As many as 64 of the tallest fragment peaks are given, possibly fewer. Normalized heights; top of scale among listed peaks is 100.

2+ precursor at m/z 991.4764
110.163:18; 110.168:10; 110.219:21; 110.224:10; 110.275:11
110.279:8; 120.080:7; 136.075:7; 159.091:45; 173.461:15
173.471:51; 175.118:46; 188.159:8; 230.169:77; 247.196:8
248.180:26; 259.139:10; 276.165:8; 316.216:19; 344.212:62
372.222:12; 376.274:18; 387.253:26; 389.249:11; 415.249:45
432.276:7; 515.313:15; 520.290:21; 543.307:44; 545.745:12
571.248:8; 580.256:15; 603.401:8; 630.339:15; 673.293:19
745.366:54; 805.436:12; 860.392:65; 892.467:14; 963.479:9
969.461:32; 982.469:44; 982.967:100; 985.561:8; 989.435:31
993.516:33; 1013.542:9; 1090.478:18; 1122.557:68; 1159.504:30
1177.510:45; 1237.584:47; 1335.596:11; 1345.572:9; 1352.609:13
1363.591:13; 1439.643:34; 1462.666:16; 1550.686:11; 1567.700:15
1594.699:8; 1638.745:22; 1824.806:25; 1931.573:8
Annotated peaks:
ion	m/z
y1	175.118
y2	276.165
y3	389.249
y4	520.290
y6	805.436
y7	892.467
y8	993.516
y9	1122.557
y10	1237.584
y11	1352.609
y12	1439.643
y13	1567.700
y14	1638.745
b1	344.212
b2	415.249
b3	543.307
b4	630.339
b5	745.366
b6	860.392
b7	989.435
b8	1090.478
b9	1177.510
b10	1363.591
b11	1462.666
y2-NH3	259.139
y3-NH3	372.222
y11-NH3	1335.596
y13-NH3	1550.686
b9-H2O	1159.504
b10-H2O	1345.572
a1	316.216
a2	387.253
a3	515.313
precursor-H2O++	982.469
precursor-NH3++	982.967
Imm-W	159.091
cleaved tag	230.169
Top hit: (+229.16)-NAQSDDETSWVMLTR
Match confidence: 99%
Chemical formula: C80[13C]4H133N22[15N]O30S; Calculated monoisotopic mass: 1980.9414 Da; Error: -1.6 ppm; Share of listed intensity explained: 75%; Bonds covered: 14 of 14; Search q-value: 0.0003; From protein: Uncharacterized protein (CTHT_0040760, G0SA25); Taxon: Chaetomium thermophilum; Precursor neutral mass: 1980.938 Da

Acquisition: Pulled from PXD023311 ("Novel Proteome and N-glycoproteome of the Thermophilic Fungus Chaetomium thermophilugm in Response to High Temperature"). Source organism: Thermochaetoides thermophila. The sample: strain: CGMCC 3.17990; material: mycelium; medium: CCM medium; time: 3 days growth; temperature: 30, 50 and 55 °C mixed in one TMT set; fraction: 8. Protease: trypsin. The fragmentation method was HCD, and the measurements were made on Q Exactive Plus.